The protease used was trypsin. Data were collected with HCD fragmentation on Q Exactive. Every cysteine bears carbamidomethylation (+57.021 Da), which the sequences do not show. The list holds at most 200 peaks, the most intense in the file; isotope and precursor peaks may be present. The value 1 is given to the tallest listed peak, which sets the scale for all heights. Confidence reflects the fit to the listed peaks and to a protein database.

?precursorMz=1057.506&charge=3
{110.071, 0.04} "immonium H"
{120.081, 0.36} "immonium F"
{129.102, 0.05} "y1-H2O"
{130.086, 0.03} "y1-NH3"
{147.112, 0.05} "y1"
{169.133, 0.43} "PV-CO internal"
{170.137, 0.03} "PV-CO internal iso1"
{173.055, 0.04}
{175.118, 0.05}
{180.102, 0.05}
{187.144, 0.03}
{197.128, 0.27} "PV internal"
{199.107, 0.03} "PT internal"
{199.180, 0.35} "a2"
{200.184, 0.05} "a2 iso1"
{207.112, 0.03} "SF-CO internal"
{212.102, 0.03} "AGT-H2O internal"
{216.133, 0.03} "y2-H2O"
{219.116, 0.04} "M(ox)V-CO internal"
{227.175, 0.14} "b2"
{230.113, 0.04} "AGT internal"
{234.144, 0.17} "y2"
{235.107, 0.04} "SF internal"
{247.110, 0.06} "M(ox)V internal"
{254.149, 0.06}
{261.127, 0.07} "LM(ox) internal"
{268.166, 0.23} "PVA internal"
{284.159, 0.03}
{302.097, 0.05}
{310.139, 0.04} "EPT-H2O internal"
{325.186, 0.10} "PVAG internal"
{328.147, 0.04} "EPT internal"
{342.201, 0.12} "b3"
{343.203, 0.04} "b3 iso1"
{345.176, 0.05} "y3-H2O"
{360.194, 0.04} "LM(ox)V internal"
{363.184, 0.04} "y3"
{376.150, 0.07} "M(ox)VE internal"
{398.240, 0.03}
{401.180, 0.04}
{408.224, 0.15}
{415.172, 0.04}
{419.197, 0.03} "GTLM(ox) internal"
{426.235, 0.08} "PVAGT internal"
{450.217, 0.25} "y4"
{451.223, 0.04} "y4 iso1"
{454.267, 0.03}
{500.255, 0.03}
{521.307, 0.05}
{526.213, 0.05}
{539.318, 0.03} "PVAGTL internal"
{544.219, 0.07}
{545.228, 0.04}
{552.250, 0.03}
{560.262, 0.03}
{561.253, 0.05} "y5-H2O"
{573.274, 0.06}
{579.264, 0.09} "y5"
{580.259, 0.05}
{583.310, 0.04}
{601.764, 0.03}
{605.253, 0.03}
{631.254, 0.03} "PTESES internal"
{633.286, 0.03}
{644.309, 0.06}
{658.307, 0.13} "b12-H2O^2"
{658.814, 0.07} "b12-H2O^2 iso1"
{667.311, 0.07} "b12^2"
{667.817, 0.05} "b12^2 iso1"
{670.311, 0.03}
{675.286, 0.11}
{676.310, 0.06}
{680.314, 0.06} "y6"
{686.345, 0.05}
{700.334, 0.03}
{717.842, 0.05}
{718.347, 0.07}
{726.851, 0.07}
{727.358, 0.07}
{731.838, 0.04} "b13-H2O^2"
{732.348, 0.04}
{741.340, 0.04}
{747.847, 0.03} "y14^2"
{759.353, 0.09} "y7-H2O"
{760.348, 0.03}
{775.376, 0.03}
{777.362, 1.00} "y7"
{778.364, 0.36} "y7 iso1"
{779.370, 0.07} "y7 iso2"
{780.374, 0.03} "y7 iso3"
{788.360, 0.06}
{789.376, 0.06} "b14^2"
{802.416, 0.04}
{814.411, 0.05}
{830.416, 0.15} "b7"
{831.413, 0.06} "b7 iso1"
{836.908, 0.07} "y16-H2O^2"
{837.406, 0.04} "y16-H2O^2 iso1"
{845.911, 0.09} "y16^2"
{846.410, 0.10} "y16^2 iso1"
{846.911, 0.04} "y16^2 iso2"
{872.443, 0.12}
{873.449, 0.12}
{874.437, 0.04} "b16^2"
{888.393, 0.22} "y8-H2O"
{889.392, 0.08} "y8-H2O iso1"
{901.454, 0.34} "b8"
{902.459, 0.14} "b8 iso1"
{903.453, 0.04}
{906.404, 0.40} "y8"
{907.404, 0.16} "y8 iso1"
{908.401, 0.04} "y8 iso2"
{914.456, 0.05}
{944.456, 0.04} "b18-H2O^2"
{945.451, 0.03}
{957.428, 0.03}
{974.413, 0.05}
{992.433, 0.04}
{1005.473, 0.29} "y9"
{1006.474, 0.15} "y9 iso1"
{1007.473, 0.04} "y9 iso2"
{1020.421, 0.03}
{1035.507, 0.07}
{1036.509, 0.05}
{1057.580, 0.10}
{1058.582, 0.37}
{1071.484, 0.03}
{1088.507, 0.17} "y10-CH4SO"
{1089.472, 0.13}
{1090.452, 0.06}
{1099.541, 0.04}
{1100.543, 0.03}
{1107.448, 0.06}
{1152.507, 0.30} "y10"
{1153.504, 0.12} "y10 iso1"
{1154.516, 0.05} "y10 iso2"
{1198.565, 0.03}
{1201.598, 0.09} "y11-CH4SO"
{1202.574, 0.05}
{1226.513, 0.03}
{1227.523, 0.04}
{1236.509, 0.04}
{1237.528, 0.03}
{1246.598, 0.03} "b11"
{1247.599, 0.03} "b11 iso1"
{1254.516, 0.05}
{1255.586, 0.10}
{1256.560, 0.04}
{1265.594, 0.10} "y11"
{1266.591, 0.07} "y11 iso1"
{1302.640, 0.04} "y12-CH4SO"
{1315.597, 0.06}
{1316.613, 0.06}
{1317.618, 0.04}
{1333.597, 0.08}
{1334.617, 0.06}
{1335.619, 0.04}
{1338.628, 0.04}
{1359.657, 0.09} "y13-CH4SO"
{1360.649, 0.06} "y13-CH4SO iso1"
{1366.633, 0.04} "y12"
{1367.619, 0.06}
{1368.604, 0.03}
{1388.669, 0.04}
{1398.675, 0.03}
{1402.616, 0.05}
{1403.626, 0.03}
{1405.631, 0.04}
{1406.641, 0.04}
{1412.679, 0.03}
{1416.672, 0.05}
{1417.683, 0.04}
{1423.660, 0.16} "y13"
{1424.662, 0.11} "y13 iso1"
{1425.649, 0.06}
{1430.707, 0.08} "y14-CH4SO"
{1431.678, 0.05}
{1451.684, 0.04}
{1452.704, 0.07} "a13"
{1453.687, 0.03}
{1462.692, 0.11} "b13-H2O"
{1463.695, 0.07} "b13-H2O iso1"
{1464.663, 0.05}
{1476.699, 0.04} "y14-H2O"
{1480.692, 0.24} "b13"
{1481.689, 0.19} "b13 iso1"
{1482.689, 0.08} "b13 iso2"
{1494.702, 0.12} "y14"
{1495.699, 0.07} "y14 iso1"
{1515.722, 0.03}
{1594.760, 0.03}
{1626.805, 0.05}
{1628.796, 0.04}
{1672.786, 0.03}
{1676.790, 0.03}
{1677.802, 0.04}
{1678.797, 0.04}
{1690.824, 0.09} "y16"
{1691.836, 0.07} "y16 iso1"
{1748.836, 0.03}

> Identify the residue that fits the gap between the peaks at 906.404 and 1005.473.
The two peaks differ by 99.069; this matches valine (V), residue mass 99.068.

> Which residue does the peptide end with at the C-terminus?
K (lysine).

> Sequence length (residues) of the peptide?
Residues: 29.

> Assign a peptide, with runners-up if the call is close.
{"LIDFGFHAPTM(ox)SFPVAGTLM(ox)VEPTESESK": "99%"}

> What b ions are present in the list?
b2, b3, b7, b8, b11, b12, b13, b14 and b16.

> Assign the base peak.
That's y7 at m/z 777.362, in other words the last 7 residues (PTESESK), charge 1+.

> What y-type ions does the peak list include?
y1, y2, y3, y4, y5, y6, y7, y8, y9, y10, y11, y12, y13, y14 and y16.

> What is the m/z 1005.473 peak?
m/z 1005.473 is assigned as y9, that is, the last 9 residues (VEPTESESK), charge 1+.